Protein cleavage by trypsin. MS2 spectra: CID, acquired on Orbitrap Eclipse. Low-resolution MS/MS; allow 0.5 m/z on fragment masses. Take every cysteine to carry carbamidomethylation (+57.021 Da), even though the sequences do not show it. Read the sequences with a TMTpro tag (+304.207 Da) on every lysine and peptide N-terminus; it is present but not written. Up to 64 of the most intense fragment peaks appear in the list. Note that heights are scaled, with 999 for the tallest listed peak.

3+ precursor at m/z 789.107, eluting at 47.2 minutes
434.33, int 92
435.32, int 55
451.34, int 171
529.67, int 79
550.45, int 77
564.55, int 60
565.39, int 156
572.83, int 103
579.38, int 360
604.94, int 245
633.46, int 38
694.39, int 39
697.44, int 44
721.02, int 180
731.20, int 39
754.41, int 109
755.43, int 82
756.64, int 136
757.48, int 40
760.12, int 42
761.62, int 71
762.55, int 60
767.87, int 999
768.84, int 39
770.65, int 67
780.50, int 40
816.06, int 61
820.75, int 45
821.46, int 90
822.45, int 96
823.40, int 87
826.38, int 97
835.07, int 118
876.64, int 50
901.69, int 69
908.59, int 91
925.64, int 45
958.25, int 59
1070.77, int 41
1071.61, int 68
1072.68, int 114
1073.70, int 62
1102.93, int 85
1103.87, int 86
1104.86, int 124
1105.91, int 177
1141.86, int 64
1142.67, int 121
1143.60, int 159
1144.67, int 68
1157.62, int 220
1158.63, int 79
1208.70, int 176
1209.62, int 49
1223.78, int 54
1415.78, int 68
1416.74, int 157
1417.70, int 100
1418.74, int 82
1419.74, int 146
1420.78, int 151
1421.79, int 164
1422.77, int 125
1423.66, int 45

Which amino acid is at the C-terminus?
K (lysine).

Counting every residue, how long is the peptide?
17 residues.

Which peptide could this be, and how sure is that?
RTEGVGPGVPGEVEM(ox)VK
Estimated probability: 99%

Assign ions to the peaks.
y1 +K 451.34
y2 +V 550.45
y3 +M(ox) 697.44
y4 +E 826.38
y5 +V 925.64
y8 +PGE 1208.70
y8 2+ 604.94
y12 2+ 760.12
b9 1157.62
b9 2+ 579.38
b12 2+ +PGE 721.02
b13 2+ +V 770.65
b14 2+ +E 835.07
b16 2+ +M(ox)V 958.25
y1-NH3 434.33
b15 2+ or y5-NH3 908.59
b9 M+1 1158.63
y8 M+1 1209.62

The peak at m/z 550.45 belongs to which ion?
m/z 550.45, ion y2, the last 2 residues (VK), charge 1+.

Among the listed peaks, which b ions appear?
b9, b12, b13, b14 and b16.

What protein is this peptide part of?
Mitogen-activated protein kinase 3 (MAPK3, P27361), residues 16 to 32.